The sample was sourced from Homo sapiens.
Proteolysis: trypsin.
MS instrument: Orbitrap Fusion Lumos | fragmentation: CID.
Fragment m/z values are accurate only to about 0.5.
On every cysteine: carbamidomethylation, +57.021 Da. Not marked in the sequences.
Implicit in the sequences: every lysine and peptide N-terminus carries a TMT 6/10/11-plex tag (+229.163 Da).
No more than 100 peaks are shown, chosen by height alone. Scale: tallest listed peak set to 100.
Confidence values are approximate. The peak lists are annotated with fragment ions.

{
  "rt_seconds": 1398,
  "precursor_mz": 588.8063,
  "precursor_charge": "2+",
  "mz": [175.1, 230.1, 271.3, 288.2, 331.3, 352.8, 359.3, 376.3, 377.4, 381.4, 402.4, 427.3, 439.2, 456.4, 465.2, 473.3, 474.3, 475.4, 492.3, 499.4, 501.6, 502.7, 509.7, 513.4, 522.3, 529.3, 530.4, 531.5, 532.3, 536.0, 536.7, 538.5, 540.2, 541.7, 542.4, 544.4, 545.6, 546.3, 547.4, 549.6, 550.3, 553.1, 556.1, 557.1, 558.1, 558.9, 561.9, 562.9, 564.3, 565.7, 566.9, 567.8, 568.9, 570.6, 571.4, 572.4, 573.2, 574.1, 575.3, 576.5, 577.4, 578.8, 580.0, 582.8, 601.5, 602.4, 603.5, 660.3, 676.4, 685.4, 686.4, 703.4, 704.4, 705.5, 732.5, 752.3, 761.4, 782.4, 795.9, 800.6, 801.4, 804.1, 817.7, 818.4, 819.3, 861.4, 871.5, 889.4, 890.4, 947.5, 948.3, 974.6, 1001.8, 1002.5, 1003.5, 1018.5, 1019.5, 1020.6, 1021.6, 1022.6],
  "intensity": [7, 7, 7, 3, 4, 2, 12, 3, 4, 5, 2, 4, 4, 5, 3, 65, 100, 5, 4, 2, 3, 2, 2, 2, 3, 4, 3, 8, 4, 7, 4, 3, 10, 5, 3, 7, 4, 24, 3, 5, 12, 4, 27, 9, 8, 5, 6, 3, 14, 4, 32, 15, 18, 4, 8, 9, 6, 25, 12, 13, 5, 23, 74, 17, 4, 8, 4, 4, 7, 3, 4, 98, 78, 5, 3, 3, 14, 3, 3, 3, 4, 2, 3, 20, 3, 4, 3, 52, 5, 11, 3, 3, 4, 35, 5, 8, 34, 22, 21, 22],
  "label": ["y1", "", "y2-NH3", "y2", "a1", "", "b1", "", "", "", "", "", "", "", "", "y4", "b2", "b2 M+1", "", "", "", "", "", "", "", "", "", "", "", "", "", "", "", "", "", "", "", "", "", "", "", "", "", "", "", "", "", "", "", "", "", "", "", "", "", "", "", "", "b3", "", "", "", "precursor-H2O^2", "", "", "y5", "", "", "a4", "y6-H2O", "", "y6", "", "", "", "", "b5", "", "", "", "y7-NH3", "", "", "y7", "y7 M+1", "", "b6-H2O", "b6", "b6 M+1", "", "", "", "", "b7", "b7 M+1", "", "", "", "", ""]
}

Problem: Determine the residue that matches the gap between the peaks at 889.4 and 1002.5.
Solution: For a gap of 113.1, the match is leucine or isoleucine (L/I), with residue mass 113.1.

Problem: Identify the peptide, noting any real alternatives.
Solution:
#1 EDTEGQIR (99%)

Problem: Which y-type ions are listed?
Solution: y1, y2, y4, y5, y6 and y7.